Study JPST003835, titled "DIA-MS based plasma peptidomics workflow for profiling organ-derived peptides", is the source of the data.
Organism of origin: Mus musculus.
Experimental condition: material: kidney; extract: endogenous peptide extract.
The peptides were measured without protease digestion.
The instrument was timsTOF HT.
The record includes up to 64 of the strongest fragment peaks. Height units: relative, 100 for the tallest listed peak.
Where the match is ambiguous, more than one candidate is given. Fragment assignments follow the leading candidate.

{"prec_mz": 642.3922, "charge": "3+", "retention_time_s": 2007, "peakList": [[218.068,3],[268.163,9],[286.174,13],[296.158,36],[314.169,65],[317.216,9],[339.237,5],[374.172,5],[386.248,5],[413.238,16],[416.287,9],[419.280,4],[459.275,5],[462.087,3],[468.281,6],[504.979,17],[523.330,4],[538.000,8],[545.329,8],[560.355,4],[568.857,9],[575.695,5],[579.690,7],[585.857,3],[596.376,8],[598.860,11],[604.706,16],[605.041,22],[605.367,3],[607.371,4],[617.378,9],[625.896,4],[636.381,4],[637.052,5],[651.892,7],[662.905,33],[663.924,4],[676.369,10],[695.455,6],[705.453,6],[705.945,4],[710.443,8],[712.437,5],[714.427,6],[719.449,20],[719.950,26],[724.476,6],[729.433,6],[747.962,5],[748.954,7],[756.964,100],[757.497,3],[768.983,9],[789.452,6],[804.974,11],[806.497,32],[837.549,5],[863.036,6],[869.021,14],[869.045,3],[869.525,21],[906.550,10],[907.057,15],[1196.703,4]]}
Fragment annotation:
y3 +KLG	317.216
y4 +V	416.287
y5 +E	545.329
y6 +M	676.369
y7 +L	789.452
y8^2 +K	459.275
y9^2 +K	523.330
y11^2 +KE	651.892
y13^2 +PL	756.964
y14^2 +V	806.497
y14^3	538.000
y15^2 +L	863.036
y15^3	575.695
y16^2 +S	906.550
y16^3	604.706
b3 +[Acetyl]-ASL	314.169
b4 +V	413.238
b10^2	568.857
b14^2	804.974
b15^2 +K	869.021
y13-H2O^2	747.962
b3-H2O	296.158
b6-H2O	605.367
a3	286.174
precursor-H2O^3	636.381
PLK internal	339.237
LME internal	374.172
PLKE internal	468.281
PLKEK internal	596.376
y16^3 13C	605.041
b15^2 13C	869.525
y16^2 13C	907.057
Top hit: [Acetyl]-ASLVPLKEKKLMEVKLG
Estimated confidence: 99%
PTMs: acetylation on the N-terminus | Molecular formula: C88H157N21O24S | Calculated mass: 1924.1431 Da | Matched intensity: 67% | Protein match: ATP synthase F(0) complex subunit f, mitochondrial (Atp5mf, P56135) | Residues: 2-18 | Taxon: Mus musculus | Precursor neutral mass: 1924.155 Da